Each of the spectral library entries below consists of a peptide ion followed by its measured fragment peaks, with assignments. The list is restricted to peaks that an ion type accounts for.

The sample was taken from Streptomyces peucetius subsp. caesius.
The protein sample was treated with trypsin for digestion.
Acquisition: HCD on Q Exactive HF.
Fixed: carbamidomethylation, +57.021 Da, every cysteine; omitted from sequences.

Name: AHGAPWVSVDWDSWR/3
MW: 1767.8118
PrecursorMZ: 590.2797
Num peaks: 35
141.102 6 int. AP-CO
158.093 12 y1-NH3
159.092 71 immonium W
159.113 48 int. VS-CO
169.097 13 int. AP
175.119 45 y1
181.109 8 a2
187.108 22 int. VS
195.088 7 int. HG
209.104 43 b2
248.114 13 b3-H2O
256.144 11 int. PW-CO
266.125 47 b3
274.120 22 int. SW
284.140 18 int. PW
302.114 12 int. DW
309.168 12 a4
310.652 16 b6++
337.162 69 b4
344.171 13 y2-NH3
360.183 6 b7++
361.195 9 y2
417.138 6 int. DWD
434.214 24 b5
448.231 83 y3
563.256 40 y4
592.302 23 a6
620.293 62 b6
719.363 18 b7
749.335 75 y5
788.385 19 b8-H2O
806.399 11 b8
864.364 100 y6
963.428 18 y7
1050.464 50 y8
Reliability: 99%

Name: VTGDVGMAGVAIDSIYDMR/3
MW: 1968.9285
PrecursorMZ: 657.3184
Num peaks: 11
157.133 36 int. AI-CO
175.119 57 y1
185.127 17 int. AI
201.122 23 b2
306.160 100 y2
584.251 33 y4
784.363 49 y6
788.363 21 b9
899.391 46 y7
1012.471 21 y8
1083.512 38 y9
Reliability: 99%